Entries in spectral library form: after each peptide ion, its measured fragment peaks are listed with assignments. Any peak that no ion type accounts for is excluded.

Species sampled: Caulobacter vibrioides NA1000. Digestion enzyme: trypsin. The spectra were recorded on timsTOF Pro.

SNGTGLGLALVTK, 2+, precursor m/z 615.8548
342.139	10	b4-H2O
343.122	5	b4-NH3
347.226	19	y3
355.234	7	internal LGLA
417.170	7	b5
513.229	13	b6-NH3
530.251	7	b6
531.353	20	y5
606.848	7	prec-H2O(2+)
644.437	24	y6
682.355	6	b8-H2O
700.363	7	b8
701.454	100	y7
814.532	14	y8
871.551	53	y9
884.480	8	b10
972.616	17	y10
1029.626	32	y11
Confidence in the match: confident, 99%

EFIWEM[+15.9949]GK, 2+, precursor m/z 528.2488
249.124	16	a2
277.118	8	b2
325.137	2	y5-NH3(2+)
351.170	13	y3
362.212	2	a3
390.194	6	y6(2+)
416.211	4	y4-CH4SO
462.203	5	y4-H2O
463.161	2	internal WEM[+15.9949]
480.211	32	y4
496.250	2	prec-CH4SO(2+)
558.268	2	b4-H2O
576.276	3	b4
602.290	27	y5-CH4SO
649.266	4	y5-NH3
666.291	100	y5
779.374	27	y6
Confidence in the match: confident, 99%